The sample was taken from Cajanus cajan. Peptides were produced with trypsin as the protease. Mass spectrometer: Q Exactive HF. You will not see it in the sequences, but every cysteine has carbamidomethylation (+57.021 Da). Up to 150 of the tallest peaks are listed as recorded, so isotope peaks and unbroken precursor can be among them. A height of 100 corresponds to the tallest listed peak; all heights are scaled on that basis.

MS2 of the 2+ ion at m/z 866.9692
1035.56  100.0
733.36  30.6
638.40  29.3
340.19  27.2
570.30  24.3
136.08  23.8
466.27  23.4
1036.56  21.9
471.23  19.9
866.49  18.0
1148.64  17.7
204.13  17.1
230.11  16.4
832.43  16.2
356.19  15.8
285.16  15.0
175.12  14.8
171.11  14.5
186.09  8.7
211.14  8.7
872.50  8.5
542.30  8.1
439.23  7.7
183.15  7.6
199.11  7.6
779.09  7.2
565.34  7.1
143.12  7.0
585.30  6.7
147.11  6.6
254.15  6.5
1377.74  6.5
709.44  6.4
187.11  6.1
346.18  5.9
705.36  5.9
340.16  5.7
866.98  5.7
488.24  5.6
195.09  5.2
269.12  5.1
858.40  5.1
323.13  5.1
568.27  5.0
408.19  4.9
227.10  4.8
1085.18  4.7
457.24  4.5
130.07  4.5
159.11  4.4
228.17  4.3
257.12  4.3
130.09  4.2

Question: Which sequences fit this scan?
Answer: VANATQIPLEMVYVGK - secure

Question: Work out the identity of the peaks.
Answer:
130.09 → y1-17
136.08 → immonium Y
143.12 → a2
147.11 → y1
171.11 → b2
183.15 → internal IP-28
186.09 → internal AN
187.11 → y2-17
204.13 → y2
211.14 → internal IP
230.11 → internal TQ
257.12 → internal ANA
285.16 → b3
340.19 → internal PLE
356.19 → b4
439.23 → b5-18
457.24 → b5
466.27 → y4
471.23 → internal PLEM
565.34 → y5
568.27 → b6-17
570.30 → internal PLEMV
585.30 → b6
733.36 → internal PLEMVY
1035.56 → y9
1036.56 → y9 isotope
1148.64 → y10
1377.74 → y12

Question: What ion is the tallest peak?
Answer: That peak, m/z 1035.56, is y9: the last 9 residues (PLEMVYVGK), charge 1+.

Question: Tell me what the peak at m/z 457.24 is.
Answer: The ion b5 accounts for m/z 457.24: the first 5 residues (VANAT), charge 1+.